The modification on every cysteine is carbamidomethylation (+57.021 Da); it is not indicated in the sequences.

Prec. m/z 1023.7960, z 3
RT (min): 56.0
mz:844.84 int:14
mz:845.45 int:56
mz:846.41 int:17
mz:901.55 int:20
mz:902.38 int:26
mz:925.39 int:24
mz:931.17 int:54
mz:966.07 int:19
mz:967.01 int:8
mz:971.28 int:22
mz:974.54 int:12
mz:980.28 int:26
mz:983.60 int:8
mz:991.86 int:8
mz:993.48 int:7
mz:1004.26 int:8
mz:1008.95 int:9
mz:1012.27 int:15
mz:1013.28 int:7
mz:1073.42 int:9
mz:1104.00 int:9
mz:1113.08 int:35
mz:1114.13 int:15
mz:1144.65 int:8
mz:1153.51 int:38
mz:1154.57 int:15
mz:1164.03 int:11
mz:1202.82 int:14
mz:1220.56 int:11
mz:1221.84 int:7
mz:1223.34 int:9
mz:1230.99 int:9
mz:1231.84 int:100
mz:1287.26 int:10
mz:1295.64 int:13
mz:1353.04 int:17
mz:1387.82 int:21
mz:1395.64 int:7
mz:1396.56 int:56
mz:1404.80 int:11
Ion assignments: 845.45 y7, 1220.56 y10 +PYD, 844.84 y14++, 901.55 y15++ +I, 966.07 y16++ +E, 1073.42 y18++ +TL, 1153.51 y19++ +C, 1202.82 y20++ +V, 1295.64 y22++ +Q(+0.98)G, 902.38 y23+++ +N, 1396.56 y24++ +S, 931.17 y24+++, 925.39 b8, 1113.08 b19++, 846.41 y7 iso1
Top hit: MFSNQ(+0.98)GVCTLEIRKPSPYDGGTYCCK
Confidence: very weak, 15%
Next best: MFSNQGVCTLEIRKPSPYDGGTYCCK with an M+1 precursor - very weak, 15%; MFSN(+0.98)QGVCTLEIRKPSPYDGGTYCCK - very weak, 5%; MFSNQGVCTLEIR(+0.98)KPSPYDGGTYCCK - very weak, 5%

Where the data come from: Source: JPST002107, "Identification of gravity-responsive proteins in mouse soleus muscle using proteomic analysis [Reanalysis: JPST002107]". The biological source of the sample is Mus musculus. Soleus muscle proteins, apparently split into soluble and insoluble fractions, tryptic digestion, LC-MS/MS data-dependent acquisition on LTQ Orbitrap Elite; Mascot search against UniProt, 1% FDR; label-free quantification in Progenesis. Protein cleavage by trypsin. For these measurements the instrument was LTQ Orbitrap Elite and fragmentation was done by CID. Fragment masses are of low resolution, good to about 0.5 m/z.